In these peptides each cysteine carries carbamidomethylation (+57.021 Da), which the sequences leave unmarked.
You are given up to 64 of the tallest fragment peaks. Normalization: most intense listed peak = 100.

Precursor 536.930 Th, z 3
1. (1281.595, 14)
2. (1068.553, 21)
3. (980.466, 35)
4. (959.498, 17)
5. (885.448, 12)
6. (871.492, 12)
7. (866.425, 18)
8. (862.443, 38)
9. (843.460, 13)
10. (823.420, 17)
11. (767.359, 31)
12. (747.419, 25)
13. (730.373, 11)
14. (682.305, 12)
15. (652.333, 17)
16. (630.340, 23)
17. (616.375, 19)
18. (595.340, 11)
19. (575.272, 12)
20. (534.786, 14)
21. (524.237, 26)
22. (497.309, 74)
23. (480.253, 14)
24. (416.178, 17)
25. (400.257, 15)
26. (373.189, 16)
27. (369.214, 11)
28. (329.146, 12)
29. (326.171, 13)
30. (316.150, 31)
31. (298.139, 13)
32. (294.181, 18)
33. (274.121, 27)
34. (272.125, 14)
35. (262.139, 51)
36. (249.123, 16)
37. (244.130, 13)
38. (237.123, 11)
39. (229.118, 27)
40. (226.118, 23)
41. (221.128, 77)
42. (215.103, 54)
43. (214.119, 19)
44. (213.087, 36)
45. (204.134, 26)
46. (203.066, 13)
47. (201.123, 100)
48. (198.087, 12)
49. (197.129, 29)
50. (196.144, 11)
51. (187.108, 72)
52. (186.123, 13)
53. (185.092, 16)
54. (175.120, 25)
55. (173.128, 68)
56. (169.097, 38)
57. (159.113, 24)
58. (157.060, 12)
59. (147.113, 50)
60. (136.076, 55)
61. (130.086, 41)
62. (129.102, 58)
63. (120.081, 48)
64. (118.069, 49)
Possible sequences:
1. VDISDVNVDKFDDK: 99%
Elemental formula: C69H109N17O27
Calculated monoisotopic mass: 1607.7679 Da
Share of listed intensity explained: 34%
Bonds covered: 9 of 13
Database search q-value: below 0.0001
Protein: Large ribosomal subunit protein uL6 N-terminal domain-containing protein (LOC100811720, I1KTK0)
Species: Glycine max
Precursor neutral mass: 1607.768 Da
Residues the ladder does not order: V1-D2, S4-V6, F11-D12
Annotated peaks: 147.113 = y1, 262.139 = y2, 524.237 = y4, 652.333 = y5, 767.359 = y6, 866.425 = y7, 980.466 = y8, 1281.595 = y11, 215.103 = b2, 129.102 = y1-18, 130.086 = y1-17, 244.130 = y2-18, 187.108 = a2, 298.139 = DIS-18 internal, 316.150 = DIS internal, 329.146 = DVN internal, 416.178 = SDVN internal, 120.081 = immonium F
Another precursor seems to contribute: IPDMTIINR, charge 2, m/z 536.79; its peaks: 175.120 = y1, 326.171 = b3, 616.375 = y5, 747.419 = y6, 862.443 = y7, 959.498 = y8

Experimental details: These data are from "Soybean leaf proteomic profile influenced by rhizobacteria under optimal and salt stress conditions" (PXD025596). The sample was sourced from Glycine max. Soybean seeds were inoculated with the rhizobacteria Rhizobium sp. SL42, Hydrogenophaga sp. SL48, or both, with or without Bradyrhizobium japonicum, and grown under optimal or 150 mM NaCl conditions. Leaf proteomes were compared between inoculated and control plants to study growth promotion and salt stress responses. Experimental condition: material: leaf; setting: growth chamber, vermiculite; time: 28 days after planting. Peptides were produced with trypsin as the protease. Data were collected on Q Exactive HF.